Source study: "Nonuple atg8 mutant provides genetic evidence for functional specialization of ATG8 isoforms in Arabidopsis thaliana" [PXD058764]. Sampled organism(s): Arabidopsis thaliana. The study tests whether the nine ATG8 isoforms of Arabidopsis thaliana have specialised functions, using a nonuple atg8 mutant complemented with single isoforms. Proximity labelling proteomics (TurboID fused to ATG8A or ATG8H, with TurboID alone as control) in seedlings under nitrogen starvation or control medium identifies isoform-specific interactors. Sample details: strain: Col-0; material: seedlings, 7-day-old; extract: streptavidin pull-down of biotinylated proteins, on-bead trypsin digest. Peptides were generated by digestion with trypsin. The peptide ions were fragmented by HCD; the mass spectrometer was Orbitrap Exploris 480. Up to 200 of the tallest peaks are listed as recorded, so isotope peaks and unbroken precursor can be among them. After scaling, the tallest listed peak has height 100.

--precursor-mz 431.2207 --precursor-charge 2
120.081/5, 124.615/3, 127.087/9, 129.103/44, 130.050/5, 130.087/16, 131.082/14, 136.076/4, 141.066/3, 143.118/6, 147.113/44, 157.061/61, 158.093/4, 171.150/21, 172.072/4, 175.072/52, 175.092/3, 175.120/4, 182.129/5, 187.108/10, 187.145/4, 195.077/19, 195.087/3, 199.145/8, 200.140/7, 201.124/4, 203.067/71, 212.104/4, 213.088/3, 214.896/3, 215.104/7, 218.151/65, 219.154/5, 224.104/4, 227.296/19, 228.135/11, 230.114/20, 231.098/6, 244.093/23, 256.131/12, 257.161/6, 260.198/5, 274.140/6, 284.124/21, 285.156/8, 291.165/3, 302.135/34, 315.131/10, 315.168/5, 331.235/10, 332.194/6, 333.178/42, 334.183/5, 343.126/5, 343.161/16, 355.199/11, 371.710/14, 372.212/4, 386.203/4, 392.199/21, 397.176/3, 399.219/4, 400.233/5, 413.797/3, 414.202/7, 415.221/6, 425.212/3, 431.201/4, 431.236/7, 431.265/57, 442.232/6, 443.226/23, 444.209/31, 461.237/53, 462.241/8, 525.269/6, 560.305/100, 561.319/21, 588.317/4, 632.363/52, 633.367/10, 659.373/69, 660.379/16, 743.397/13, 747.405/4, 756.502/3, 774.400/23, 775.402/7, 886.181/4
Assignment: SDVVQDAK - confident
Theoretical neutral mass: 860.4240 Da; Mass error: +3.3 ppm; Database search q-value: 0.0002; Neutral mass: 860.427 Da; Residues the ladder does not order: none
Fragment ions:
  129.103 y1-18
  130.087 y1-17
  147.113 y1
  171.150 internal-VV-28
  175.072 a2
  187.108 internal-DV-28
  199.145 internal-VV
  200.140 y2-18
  201.124 y2-17
  203.067 b2
  215.104 internal-DV
  218.151 y2
  219.154 y2 iso1
  228.135 internal-VQ
  244.093 internal-QD
  274.140 a3
  284.124 b3-18
  302.135 b3
  315.131 internal-QDA
  315.168 y3-18
  333.178 y3
  334.183 y3 iso1
  343.161 internal-VQD
  414.202 internal-VQDA
  442.232 internal-DVVQ
  443.226 y4-18
  444.209 y4-17
  461.237 y4
  462.241 y4 iso1
  560.305 y5
  659.373 y6
  660.379 y6 iso1
  774.400 y7
  775.402 y7 iso1